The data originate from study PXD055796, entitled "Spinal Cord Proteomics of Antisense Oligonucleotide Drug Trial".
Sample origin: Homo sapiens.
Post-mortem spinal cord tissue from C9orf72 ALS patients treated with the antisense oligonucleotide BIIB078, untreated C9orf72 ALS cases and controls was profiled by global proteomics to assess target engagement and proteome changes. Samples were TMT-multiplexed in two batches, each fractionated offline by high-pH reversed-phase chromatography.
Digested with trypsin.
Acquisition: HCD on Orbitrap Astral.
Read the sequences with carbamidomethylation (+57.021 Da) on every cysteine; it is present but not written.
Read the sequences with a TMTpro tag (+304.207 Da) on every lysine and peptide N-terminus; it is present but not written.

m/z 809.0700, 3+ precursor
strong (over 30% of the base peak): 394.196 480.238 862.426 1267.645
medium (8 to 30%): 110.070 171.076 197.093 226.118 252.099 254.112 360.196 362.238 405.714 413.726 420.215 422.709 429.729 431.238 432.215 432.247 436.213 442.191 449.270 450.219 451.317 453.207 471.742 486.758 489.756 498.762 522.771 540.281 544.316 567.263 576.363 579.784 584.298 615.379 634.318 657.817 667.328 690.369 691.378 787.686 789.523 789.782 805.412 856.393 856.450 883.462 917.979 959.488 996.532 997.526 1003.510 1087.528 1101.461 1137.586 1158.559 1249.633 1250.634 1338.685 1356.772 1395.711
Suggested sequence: GSP(ox)GADGPAGAP(ox)GTP(ox)GPQGIAGQR 0.70
Peak labels: {"y13": 1267.65, "b7": 862.43, "b1": 362.24, "y12-NH3": 1137.59, "y10²⁺": 498.76, "y8²⁺": 413.73, "b2": 449.27, "b10": 1087.53, "y10": 996.53, "y4": 431.24, "y15": 1395.71, "int PQ": 226.12, "y13²⁺": 634.32, "y9": 883.46, "b5": 690.37, "b6": 805.41, "y13-NH3": 1250.63, "b8": 959.49, "y13-H2O": 1249.63, "y3": 360.20, "b11": 1158.56, "y14": 1338.69, "y5": 544.32, "int P(ox)G": 171.08, "y11-H2O²⁺": 540.28}